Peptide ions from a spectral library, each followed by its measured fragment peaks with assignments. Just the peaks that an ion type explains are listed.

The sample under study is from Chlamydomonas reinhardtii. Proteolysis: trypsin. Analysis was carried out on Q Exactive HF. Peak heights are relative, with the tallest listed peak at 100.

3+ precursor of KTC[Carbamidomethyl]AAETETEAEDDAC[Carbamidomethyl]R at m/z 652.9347
(102.0554, 4%) <Imm-E>
(173.0923, 3%) <int AE-28>
(175.1191, 3%) <y1>
(201.0868, 4%) <int AE>
(203.1016, 2%) <int ET-28>
(213.0860, 4%) <int ET-18>
(231.0976, 6%) <int ET>
(232.0740, 3%) <int C[Carbamidomethyl]A>
(406.1865, 27%) <y3>
(487.7162, 10%) <b9-18^2+>
(496.7283, 6%) <b9^2+>
(521.2128, 16%) <y4>
(532.2545, 13%) <b5>
(636.2397, 50%) <y5>
(661.2969, 23%) <b6>
(765.2840, 77%) <y6>
(836.3244, 100%) <y7>
(891.3938, 24%) <b8>
(965.3732, 39%) <y8>
(974.4226, 27%) <b9-18>
Certainty: near certain

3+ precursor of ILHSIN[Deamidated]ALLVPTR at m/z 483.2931
(110.0716, 5%) <Imm-H>
(175.1189, 13%) <y1>
(225.0978, 4%) <int HS>
(227.1749, 3%) <b2>
(228.1338, 5%) <y4-17^2+>
(251.1505, 5%) <int LH>
(276.1653, 6%) <y2>
(356.1944, 15%) <y3-17>
(364.2329, 11%) <b3>
(373.2195, 100%) <y3>
(413.2387, 6%) <int IN[Deamidated]AL>
(433.2548, 10%) <b4-18>
(451.2678, 12%) <b4>
(472.2870, 70%) <y4>
(585.3707, 78%) <y5>
(679.3788, 11%) <b6>
(732.4007, 21%) <b7-18>
(750.4136, 70%) <b7>
(863.4946, 64%) <b8>
Certainty: near certain